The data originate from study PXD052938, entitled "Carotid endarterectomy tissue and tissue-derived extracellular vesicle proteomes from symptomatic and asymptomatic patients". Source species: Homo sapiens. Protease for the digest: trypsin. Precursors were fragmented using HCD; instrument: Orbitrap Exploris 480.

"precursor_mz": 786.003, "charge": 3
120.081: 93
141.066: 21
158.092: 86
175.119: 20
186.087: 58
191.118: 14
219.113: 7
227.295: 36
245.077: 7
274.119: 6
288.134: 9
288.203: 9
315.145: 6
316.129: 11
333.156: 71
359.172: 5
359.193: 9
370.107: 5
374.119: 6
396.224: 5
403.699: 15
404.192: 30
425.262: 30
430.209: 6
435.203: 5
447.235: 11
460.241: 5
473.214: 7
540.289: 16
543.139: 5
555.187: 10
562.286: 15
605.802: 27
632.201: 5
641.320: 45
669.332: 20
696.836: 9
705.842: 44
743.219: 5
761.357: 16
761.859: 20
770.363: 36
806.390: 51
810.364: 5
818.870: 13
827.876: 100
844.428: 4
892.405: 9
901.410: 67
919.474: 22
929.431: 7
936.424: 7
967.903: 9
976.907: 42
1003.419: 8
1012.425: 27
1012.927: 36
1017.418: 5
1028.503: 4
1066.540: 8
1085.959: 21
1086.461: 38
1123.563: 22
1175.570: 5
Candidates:
1. NAFAC[+47.9847]FDEEASGFIHEDHLR (90%)
PTMs: trioxidation on C5
Molecular formula: C101H142N28O36S
Calculated monoisotopic mass: 2354.9862 Da
Backbone bonds with an ion: 18 of 19
Organism: Homo sapiens
Neutral mass: 2354.987 Da
Residues whose order the peaks leave open: N1-A2
Assignments:
mz,ion
120.081,immonium F
158.092,a2
175.119,y1
186.087,b2
191.118,AF-CO internal
219.113,AF internal
245.077,DE internal
288.203,y2
315.145,b3-H2O
316.129,b3-NH3
333.156,b3
370.107,FAC[+47.9847] internal
374.119,DEE internal
403.699,y6++
404.192,b4
425.262,y3
460.241,y7++
540.289,y4
543.139,C[+47.9847]FDE internal
555.187,b5
562.286,y9++
605.802,y10++
641.320,y11++
669.332,y5
696.836,y12-H2O++
705.842,y12++
761.357,y13-H2O++
761.859,y13-H2O++ isotope
770.363,y13++
806.390,y6
818.870,y14-H2O++
827.876,y14++
892.405,y15-H2O++
901.410,y15++
919.474,y7
967.903,y16-H2O++
976.907,y16++
1003.419,y17-H2O++
1012.425,y17++
1012.927,y17++ isotope
1066.540,y8
1085.959,y18++
1086.461,y18++ isotope
1123.563,y9